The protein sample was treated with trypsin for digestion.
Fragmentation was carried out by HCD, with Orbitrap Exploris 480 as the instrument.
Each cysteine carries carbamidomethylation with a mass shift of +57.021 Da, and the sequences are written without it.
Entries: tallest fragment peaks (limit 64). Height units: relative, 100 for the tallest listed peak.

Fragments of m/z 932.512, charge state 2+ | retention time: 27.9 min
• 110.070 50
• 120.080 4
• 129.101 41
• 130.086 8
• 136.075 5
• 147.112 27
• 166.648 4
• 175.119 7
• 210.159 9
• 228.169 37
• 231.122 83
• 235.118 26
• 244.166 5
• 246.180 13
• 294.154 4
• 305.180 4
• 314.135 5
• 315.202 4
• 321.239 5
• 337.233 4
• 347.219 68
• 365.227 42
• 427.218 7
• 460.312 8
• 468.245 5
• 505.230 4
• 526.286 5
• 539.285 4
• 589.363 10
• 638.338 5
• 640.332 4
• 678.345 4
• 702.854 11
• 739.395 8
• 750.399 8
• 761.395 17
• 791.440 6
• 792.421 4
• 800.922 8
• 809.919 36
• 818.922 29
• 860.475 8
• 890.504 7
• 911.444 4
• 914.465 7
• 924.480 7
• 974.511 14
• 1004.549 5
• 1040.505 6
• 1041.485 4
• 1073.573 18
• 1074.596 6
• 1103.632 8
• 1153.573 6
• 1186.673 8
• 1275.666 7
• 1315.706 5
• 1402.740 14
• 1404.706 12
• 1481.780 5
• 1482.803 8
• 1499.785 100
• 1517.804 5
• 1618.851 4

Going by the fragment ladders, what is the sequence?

Precursor m/z 932.512, charge 2+, neutral mass 1863.009 Da.

y ions, from the C-terminus, starting at water plus a proton (19.018):
y1 147.112: +128.094 = K
y2 246.180: +99.068 = V
y4 460.312: +214.132 = possibly L/I + T (order not shown)
y5 589.363: +129.051 = E
y7 761.395: +172.032 = possibly D + G (order not shown)
y8 860.475: +99.080 = V
y9 974.511: +114.036 = N
y10 1073.573: +99.062 = V
y11 1186.673: +113.100 = L/I
y12 1315.706: +129.033 = E
y13 1402.740: +87.034 = S
y14 1499.785: +97.045 = P
Subtract the last y ion from the whole peptide (MH+): 364.23 = an unassigned stretch

b-ion series, N-terminus onward, starting at 1.007 (a proton):
b2 228.169: +227.162 = possibly K + V (order not shown)
b3 365.227: +137.058 = H
b ion 678.345: +313.118 = an unassigned stretch
b ion 791.440: +113.095 = L/I
b ion 890.504: +99.064 = V
b ion 1004.549: +114.045 = N
b ion 1103.632: +99.083 = V
b ion 1275.666: +172.034 = possibly D + G (order not shown)
b ion 1404.706: +129.040 = E
b ion 1517.804: +113.098 = L/I
b ion 1618.851: +101.047 = T
From the end of the b ladder to the whole peptide (MH+, less water): 227.16 = possibly A + R, or K + V (order not shown)

The steps fix <gap 227.162>HPSELVNV<gap 172.034>ELTVK, where a mass stands for residues that they leave open. Each L may be isoleucine.

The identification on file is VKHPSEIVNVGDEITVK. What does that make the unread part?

- VK: calculated 227.163, observed 227.162
- GD: calculated 172.048, observed 172.034
Total: 1863.010 Da calculated, 1863.009 Da from the precursor.

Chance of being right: 0.99
Peak assignments: imm H 110.070 | y1-H2O 129.101 | y1-NH3 130.086 | y1 147.112 | b2-H2O 210.159 | b2 228.169 | int. HP 235.118 | y2 246.180 | int. PSE 314.135 | a3 337.233 | b3-H2O 347.219 | b3 365.227 | int. PSEI 427.218 | y4 460.312 | int. PSEIV 526.286 | y5 589.363 | b12++ 638.338 | int. PSEIVN 640.332 | b6 678.345 | b13++ 702.854 | y14++ 750.399 | y7 761.395 | b7 791.440 | b15-H2O++ 800.922 | b15++ 809.919 | y15++ 818.922 | y8 860.475 | b8 890.504 | y9 974.511 | b9 1004.549 | y10 1073.573 | b10 1103.632 | y11 1186.673 | b12 1275.666 | y12 1315.706 | y13 1402.740 | b13 1404.706 | y14-H2O 1481.780 | y14 1499.785 | b14 1517.804 | b15 1618.851